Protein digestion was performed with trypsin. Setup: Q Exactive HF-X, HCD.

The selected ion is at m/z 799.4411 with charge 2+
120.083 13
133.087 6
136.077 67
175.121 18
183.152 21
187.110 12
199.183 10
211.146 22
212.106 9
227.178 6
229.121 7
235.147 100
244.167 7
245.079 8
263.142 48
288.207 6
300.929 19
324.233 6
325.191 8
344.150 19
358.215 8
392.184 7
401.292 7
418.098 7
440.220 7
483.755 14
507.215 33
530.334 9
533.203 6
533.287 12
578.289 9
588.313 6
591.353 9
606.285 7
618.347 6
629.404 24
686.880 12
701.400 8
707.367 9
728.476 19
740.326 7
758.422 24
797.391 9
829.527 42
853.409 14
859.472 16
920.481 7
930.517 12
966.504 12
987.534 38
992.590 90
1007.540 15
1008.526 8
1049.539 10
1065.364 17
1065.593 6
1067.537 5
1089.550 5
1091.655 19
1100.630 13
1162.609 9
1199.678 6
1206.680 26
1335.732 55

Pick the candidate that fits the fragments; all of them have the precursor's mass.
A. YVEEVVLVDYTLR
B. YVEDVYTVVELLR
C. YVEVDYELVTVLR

B fits best.

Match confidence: 99%
Fragment matches: y1 (175.12) | y2 (288.21) | y3 (401.29) | y4 (530.33) | y5 (629.40) | y6 (728.48) | y7 (829.53) | y8 (992.59) | y9 (1091.66) | y10 (1206.68) | y11 (1335.73) | b2 (263.14) | b3 (392.18) | b4 (507.22) | b5 (606.29) | a2 (235.15) | a5 (578.29) | LL-CO internal (199.18) | LL internal (227.18) | VE internal (229.12) | ED internal (245.08) | VED internal (344.15) | imm(Y) (136.08)